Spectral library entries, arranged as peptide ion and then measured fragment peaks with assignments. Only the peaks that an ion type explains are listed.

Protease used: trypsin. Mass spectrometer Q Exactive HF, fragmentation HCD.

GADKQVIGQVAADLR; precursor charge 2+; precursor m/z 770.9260
mz 129.066 intens 5 (b2)
mz 158.093 intens 7 (y1-NH3)
mz 175.119 intens 37 (y1)
mz 288.203 intens 90 (y2)
mz 354.176 intens 8 (b4-H2O)
mz 372.187 intens 19 (b4)
mz 471.258 intens 6 (internal-DKQV)
mz 482.236 intens 13 (b5-H2O)
mz 500.247 intens 22 (b5)
mz 545.305 intens 13 (y5)
mz 581.303 intens 7 (b6-H2O)
mz 599.316 intens 18 (b6)
mz 644.371 intens 12 (y6)
mz 649.383 intens 12 (y12++)
mz 698.382 intens 5 (y13-NH3++)
mz 706.895 intens 10 (y13++)
mz 712.402 intens 13 (b7)
mz 761.928 intens 7 (precursor-H2O++)
mz 762.424 intens 8 (precursor-H2O++ M+1)
mz 829.453 intens 100 (y8)
mz 942.537 intens 87 (y9)
mz 1041.606 intens 65 (y10)
mz 1151.656 intens 6 (y11-H2O)
mz 1152.641 intens 13 (y11-NH3)
mz 1169.664 intens 65 (y11)
mz 1253.651 intens 10 (b13)
Probability correct: 0.99